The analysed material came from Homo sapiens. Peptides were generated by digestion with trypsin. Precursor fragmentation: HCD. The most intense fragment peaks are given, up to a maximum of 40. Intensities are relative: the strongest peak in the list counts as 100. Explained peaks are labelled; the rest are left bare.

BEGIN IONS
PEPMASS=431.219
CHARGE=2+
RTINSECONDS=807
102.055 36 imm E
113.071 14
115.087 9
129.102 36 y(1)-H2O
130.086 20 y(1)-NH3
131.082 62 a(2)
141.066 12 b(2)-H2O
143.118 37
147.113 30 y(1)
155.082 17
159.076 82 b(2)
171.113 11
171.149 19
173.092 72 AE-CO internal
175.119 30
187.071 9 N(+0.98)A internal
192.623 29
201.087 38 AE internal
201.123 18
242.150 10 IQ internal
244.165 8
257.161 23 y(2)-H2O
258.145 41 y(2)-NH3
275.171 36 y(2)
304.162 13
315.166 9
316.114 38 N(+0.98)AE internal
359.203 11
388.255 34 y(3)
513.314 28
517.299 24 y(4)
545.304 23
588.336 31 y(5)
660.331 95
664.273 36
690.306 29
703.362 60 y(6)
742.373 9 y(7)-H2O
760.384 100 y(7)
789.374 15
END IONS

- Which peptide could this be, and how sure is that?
  TGN(+0.98)AEIQK (very high, 99%)